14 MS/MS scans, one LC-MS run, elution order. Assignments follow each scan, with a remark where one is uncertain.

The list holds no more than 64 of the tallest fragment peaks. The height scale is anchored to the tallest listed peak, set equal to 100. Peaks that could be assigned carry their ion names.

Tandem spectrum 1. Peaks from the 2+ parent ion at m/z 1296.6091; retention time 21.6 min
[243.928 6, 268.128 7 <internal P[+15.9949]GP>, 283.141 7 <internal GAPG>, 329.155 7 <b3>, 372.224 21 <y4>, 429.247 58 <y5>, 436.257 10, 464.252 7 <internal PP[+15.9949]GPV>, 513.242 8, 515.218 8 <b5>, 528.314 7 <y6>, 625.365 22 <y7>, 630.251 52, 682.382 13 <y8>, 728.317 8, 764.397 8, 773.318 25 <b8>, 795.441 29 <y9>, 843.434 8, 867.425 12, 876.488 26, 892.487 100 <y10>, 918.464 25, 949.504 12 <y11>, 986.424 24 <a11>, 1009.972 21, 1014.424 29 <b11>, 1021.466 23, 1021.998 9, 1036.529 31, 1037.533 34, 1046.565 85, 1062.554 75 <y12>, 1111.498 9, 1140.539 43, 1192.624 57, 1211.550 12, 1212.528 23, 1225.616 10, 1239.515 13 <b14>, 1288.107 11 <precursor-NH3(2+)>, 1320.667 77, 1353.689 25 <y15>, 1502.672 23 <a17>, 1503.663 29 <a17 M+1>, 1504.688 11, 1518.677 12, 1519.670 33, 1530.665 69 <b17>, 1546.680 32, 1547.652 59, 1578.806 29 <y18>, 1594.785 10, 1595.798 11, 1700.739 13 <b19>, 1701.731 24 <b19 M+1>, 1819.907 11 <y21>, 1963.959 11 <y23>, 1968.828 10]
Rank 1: GDRGENGSP[+15.9949]GAPGAPGHP[+15.9949]GPP[+15.9949]GPVGPAGK [0.65] / GDRGENGSP[+15.9949]GAPGAP[+15.9949]GHPGPP[+15.9949]GPVGPAGK [0.05]

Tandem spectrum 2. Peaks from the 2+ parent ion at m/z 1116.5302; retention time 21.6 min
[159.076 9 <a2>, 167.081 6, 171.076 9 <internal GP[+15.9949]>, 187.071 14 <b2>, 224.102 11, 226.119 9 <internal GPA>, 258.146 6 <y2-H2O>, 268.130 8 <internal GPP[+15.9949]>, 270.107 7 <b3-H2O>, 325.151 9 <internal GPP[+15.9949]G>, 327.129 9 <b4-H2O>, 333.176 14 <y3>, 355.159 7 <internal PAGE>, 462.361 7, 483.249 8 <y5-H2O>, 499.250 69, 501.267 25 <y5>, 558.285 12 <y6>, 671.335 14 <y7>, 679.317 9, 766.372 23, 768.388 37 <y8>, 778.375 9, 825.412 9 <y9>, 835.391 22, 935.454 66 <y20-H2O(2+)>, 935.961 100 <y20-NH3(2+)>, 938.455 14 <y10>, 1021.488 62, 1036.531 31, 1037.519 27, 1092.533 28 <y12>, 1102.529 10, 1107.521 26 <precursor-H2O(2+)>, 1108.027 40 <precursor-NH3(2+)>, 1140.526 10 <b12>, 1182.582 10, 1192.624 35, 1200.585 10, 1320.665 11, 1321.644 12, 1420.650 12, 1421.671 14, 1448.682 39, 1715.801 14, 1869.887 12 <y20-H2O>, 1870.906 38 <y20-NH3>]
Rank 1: GETGP[+15.9949]AGRP[+15.9949]GEVGPP[+15.9949]GPP[+15.9949]GPAGEK [0.35]

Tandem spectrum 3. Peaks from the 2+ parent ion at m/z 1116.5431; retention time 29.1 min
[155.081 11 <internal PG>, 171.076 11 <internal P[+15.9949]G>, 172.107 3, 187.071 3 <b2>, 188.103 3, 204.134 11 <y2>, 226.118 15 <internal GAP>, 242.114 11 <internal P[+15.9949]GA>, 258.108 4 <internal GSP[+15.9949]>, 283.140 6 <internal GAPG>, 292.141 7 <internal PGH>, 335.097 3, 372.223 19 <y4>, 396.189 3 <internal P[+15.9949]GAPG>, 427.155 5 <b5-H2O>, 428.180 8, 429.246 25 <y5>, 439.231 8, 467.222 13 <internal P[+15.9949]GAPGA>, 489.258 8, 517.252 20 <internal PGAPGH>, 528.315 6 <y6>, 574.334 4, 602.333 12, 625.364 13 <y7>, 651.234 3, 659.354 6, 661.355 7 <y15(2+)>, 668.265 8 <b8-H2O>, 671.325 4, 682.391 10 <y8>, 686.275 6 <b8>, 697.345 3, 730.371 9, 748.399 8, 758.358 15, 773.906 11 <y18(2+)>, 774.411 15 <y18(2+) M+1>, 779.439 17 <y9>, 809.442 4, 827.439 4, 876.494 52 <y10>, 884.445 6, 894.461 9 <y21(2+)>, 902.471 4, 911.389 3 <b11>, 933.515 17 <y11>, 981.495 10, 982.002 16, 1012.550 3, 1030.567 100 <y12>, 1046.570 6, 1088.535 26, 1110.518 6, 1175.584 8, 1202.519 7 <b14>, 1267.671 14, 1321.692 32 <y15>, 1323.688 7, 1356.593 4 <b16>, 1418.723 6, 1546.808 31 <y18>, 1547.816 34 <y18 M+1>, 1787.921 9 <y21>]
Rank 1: GENGSP[+15.9949]GAPGAPGHPGPPGPVGPAGK [0.70]

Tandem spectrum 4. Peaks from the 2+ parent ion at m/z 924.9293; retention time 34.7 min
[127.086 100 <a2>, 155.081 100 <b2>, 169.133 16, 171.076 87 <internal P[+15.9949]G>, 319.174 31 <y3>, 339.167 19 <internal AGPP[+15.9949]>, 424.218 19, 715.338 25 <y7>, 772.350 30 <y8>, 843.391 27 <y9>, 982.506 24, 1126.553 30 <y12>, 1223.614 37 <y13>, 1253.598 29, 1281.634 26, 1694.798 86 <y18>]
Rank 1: GPP[+15.9949]GPM[+15.9949]GPP[+15.9949]GLAGPP[+15.9949]GESGR [0.20] / GPP[+15.9949]GP[+15.9949]MGPP[+15.9949]GLAGPP[+15.9949]GESGR [0.10]

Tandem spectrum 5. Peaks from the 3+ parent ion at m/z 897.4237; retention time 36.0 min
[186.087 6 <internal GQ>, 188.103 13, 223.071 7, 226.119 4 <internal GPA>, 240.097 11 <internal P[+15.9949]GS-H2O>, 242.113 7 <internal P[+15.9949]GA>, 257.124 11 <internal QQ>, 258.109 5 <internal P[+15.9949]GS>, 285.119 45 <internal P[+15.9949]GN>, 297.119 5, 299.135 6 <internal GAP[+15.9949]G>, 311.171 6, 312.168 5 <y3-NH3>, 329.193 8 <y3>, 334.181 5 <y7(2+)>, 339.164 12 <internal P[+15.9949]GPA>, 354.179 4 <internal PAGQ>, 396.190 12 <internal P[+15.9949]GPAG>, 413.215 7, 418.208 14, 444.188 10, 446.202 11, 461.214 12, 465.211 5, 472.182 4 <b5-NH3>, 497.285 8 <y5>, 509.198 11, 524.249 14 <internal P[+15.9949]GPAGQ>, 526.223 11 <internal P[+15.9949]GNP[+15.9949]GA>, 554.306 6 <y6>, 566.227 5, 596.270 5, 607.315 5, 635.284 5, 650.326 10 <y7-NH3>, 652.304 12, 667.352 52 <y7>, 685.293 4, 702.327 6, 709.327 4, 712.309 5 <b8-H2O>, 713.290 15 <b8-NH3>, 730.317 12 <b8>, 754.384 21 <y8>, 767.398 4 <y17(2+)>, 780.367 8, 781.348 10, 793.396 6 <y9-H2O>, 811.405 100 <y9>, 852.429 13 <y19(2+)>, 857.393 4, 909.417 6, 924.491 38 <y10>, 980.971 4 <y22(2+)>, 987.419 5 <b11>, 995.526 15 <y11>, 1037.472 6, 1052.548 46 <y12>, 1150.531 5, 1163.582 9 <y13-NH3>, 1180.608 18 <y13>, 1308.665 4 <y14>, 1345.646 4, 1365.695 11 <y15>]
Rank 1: GFP[+15.9949]GNP[+15.9949]GAP[+15.9949]GSP[+15.9949]GPAGQQGAIGSP[+15.9949]GPAGPR [0.65]

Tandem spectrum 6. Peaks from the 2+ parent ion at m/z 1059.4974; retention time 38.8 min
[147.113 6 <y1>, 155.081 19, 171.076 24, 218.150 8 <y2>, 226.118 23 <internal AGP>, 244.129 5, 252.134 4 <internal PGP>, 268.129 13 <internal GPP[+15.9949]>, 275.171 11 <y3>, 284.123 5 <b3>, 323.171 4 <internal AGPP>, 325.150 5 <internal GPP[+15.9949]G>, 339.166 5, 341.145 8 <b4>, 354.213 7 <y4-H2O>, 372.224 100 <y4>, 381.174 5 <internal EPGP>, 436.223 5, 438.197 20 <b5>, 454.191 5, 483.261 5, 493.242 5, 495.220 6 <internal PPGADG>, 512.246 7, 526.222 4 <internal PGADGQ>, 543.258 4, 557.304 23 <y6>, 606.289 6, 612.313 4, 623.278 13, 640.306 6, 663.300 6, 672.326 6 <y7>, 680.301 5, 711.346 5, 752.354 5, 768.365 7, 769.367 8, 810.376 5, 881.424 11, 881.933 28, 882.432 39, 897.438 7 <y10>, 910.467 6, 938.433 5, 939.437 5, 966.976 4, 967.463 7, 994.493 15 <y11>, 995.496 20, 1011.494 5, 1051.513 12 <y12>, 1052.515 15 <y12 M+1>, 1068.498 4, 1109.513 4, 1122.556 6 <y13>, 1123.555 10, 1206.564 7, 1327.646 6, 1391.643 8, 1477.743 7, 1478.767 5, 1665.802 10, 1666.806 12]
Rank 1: GEPGPP[+15.9949]GP[+15.9949]AGFAGPPGADGQPGAK [0.30] / GEP[+15.9949]GPP[+15.9949]GPAGFAGPPGADGQPGAK [0.20] / GEPGP[+15.9949]P[+15.9949]GPAGFAGPPGADGQPGAK [0.20]

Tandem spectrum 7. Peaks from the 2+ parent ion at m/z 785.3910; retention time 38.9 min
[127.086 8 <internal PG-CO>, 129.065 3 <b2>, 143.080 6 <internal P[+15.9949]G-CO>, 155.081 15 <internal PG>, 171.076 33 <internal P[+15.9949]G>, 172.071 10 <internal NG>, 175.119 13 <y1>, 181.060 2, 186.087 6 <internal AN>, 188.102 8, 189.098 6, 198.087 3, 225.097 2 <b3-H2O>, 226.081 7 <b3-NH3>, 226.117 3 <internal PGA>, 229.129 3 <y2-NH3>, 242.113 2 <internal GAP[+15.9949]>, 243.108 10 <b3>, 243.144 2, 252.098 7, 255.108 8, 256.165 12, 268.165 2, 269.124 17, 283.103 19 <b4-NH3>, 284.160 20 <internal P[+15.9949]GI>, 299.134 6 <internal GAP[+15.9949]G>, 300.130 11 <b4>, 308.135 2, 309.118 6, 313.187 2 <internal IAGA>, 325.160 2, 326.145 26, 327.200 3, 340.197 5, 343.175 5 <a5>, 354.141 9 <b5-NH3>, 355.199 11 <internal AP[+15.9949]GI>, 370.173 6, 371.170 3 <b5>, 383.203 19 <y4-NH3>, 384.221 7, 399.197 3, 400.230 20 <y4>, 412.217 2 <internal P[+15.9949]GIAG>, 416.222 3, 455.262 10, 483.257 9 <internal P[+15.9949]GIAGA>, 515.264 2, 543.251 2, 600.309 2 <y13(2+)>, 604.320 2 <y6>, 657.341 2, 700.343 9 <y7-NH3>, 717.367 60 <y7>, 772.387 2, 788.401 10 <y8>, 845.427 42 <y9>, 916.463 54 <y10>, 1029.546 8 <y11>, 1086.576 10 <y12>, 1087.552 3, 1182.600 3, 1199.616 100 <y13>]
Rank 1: GANGAP[+15.9949]GIAGAP[+15.9949]GFPGAR [0.75]

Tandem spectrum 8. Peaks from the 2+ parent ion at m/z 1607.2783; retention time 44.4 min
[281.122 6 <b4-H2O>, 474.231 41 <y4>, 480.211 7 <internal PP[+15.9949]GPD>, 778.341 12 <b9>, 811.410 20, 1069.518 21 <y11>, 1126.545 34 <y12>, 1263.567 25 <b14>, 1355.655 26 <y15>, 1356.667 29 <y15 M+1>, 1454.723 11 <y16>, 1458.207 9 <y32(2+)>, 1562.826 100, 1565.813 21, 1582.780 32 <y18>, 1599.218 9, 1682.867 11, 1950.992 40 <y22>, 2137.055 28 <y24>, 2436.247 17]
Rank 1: GPSGPP[+15.9949]GPDGNKGEP[+15.9949]GVVGAVGTAGPSGPSGLP[+15.9949]GER [0.35]

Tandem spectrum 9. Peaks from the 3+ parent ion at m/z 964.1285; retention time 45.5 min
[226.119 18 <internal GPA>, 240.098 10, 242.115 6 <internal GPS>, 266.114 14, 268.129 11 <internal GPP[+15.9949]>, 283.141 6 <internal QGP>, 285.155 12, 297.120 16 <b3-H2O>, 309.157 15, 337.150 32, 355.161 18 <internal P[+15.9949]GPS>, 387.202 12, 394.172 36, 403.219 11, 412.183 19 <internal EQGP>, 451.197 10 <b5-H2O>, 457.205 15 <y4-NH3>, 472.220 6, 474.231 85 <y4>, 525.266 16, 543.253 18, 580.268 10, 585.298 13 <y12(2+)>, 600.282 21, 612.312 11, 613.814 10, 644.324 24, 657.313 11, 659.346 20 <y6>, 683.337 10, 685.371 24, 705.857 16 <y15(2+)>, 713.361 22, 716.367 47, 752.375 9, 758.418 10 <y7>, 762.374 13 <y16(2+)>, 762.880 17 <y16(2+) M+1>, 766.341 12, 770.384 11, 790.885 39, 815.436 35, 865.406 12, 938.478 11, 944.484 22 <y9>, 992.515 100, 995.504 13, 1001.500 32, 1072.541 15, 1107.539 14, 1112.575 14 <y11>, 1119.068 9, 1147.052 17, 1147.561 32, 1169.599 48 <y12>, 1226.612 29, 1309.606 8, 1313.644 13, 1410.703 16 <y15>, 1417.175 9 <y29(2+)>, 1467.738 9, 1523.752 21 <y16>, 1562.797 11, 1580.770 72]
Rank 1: GEQGPP[+15.9949]GP[+15.9949]P[+15.9949]GFQGLP[+15.9949]GPSGPAGEVGKP[+15.9949]GER [0.20] / GEQGP[+15.9949]P[+15.9949]GPP[+15.9949]GFQGLP[+15.9949]GPSGPAGEVGKP[+15.9949]GER [0.15]

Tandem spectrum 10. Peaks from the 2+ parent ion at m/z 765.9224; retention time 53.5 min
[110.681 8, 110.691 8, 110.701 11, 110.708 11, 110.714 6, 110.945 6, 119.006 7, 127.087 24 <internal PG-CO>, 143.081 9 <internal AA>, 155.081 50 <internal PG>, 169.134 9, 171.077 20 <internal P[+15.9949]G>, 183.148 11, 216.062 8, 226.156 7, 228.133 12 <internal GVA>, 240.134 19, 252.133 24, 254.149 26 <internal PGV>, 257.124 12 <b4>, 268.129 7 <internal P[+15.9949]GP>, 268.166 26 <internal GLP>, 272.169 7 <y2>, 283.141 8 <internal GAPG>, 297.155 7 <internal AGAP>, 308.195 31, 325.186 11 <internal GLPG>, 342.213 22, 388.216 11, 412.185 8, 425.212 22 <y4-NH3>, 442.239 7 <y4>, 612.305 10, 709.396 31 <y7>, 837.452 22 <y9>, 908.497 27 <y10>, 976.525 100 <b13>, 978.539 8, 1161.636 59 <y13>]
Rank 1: GAAGLPGVAGAPGLP[+15.9949]GPR [0.40]

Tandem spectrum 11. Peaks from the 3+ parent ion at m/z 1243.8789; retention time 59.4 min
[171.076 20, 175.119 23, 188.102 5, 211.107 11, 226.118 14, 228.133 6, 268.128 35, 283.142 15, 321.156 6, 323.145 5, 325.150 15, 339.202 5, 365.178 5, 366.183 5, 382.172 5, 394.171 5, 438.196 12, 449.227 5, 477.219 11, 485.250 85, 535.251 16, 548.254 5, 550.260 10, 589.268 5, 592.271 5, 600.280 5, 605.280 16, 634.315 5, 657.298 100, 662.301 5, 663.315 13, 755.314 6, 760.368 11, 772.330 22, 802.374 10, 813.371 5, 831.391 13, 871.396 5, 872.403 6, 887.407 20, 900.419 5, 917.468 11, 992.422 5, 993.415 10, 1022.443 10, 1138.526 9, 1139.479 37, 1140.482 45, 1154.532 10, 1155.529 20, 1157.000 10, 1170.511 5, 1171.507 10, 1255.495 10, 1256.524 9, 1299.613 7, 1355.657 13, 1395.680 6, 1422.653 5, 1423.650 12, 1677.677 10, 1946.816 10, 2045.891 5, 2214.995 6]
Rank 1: not identified

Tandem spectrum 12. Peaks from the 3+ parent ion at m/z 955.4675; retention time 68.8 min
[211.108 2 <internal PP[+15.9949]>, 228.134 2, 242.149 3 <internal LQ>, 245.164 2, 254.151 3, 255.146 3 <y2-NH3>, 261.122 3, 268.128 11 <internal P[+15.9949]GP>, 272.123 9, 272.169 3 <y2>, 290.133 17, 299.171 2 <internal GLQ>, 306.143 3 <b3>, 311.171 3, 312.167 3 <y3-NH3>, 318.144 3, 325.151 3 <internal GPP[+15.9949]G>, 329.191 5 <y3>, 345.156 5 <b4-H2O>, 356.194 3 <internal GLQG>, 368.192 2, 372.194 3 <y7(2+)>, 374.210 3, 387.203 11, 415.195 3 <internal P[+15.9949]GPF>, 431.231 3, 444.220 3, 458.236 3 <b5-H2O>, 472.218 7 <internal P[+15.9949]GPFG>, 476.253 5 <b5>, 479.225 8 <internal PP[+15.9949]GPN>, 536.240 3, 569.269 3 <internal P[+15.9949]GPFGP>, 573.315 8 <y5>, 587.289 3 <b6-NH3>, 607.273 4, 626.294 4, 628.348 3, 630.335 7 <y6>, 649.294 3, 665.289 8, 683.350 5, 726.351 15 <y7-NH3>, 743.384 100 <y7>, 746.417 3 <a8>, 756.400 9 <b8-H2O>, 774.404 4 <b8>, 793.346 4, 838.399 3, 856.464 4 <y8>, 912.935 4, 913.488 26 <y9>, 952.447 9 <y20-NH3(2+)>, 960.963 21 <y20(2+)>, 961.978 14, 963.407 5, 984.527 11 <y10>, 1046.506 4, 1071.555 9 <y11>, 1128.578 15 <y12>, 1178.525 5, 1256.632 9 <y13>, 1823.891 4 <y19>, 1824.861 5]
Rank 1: GFTGLQGLP[+15.9949]GPP[+15.9949]GPNGEQGSAGIP[+15.9949]GPFGPR [0.65]

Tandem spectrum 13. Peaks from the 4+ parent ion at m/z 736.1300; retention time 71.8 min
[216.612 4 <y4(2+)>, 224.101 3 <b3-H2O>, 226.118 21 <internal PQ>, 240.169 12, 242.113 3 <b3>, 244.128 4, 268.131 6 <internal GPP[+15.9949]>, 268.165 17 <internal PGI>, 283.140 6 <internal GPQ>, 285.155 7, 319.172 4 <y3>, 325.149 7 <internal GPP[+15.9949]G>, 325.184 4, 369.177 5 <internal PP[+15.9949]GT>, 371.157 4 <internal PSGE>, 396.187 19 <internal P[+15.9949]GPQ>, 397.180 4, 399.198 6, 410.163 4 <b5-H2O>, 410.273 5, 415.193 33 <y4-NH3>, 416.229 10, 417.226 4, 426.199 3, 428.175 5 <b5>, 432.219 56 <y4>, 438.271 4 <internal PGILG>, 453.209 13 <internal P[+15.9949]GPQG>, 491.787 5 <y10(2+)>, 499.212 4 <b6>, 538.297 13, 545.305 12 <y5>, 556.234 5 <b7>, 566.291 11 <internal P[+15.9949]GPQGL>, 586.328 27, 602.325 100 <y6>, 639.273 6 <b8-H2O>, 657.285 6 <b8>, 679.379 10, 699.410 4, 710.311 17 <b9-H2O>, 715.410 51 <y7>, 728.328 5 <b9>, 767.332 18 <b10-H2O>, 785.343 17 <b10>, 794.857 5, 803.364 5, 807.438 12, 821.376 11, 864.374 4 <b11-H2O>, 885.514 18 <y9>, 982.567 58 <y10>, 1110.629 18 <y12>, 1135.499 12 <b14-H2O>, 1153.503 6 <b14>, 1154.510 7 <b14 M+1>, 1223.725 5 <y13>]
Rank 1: GPSGEAGTAGPP[+15.9949]GTP[+15.9949]GPQGLLGAPGILGLP[+15.9949]GSR [0.65]

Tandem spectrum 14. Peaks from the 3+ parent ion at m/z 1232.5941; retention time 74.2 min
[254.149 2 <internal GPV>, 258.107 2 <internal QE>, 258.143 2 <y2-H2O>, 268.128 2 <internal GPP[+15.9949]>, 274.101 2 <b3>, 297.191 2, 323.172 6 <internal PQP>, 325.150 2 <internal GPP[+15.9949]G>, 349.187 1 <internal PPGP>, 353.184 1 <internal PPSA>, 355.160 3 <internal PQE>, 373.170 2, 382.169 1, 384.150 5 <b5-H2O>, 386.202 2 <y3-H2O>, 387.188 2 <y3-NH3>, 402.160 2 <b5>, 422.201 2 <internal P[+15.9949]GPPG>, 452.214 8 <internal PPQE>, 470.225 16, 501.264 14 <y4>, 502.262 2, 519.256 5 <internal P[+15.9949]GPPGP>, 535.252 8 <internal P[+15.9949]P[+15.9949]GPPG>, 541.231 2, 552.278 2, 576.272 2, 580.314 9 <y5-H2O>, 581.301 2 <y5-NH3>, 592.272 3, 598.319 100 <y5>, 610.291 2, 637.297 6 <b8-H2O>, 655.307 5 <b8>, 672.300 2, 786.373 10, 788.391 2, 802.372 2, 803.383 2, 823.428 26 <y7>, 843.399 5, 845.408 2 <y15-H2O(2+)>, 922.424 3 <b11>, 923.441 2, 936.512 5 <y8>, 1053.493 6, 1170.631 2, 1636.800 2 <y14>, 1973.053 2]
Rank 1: TGDAGPVGPP[+15.9949]GP[+15.9949]P[+15.9949]GPPGPPGPPSAGFDFSFLPQPPQEK [0.10] / TGDAGPVGP[+15.9949]PGPP[+15.9949]GPP[+15.9949]GPPGPPSAGFDFSFLPQPPQEK [0.10] / TGDAGPVGP[+15.9949]PGPP[+15.9949]GPPGPP[+15.9949]GPPSAGFDFSFLPQPPQEK [0.10]

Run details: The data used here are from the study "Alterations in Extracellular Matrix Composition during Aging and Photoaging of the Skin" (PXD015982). The sample was taken from Homo sapiens. The study examines how intrinsic aging and photoaging change the proteomic composition of the human dermal extracellular matrix. Skin from six donors in two groups (likely young and aged) was sampled at the hip, the inner arm (sun-protected) and the forearm (sun-exposed). Each sample was split into sequential cellular, soluble ECM and insoluble ECM fractions, which were analysed separately. Sample details: material: skin, inner arm (sun-protected); extract: insoluble ECM fraction (CNBr digest). Proteolysis: trypsin. The mass spectrometer used for acquisition was LTQ Orbitrap Velos.